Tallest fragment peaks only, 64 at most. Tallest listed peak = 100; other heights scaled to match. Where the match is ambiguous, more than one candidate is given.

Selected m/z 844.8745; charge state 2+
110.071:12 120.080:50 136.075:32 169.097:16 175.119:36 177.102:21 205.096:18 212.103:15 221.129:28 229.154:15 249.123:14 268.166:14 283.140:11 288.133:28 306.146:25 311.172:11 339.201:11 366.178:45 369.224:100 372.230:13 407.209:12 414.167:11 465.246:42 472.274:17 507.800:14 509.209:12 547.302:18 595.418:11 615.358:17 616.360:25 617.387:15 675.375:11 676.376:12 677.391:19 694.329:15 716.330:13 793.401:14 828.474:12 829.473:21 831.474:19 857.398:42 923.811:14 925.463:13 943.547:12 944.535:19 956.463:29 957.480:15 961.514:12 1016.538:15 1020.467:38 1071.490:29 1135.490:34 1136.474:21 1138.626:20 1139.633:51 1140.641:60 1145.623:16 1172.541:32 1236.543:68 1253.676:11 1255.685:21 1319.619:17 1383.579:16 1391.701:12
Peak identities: imm F (120.080) | imm Y (136.075) | y1 (175.119) | a2 (177.102) | b2 (205.096) | b3-H2O (288.133) | b3 (306.146) | y4 (547.302) | y5 (694.329) | y6-CH4SO (793.401) | y6 (857.398) | y7-CH4SO (956.463) | y7 (1020.467) | y8-CH4SO (1071.490) | y8 (1135.490) | y9-CH4SO (1172.541) | y9 (1236.543) | y10 (1383.579)
Peptide call: GFTFTDYYM[Oxidation]SWVR
P(correct): 98%
Other candidates: -
Chemical formula: C80H105N17O22S | Bonds covered: 9 of 12 | Observed mass: 1687.734 Da

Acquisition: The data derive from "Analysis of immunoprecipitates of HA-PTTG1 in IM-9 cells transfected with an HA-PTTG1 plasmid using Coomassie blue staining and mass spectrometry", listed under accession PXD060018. The sample comes from Homo sapiens. Experimental condition: strain: IM-9; material: cells; genotype: overexpression of HA-PTTG1; treatment: anti-HA immunoprecipitation (bait HA-PTTG1); extract: anti-HA agarose immunoprecipitate, SDS-PAGE gel bands. Digested with trypsin. Which instrument and fragmentation? LTQ Orbitrap and HCD.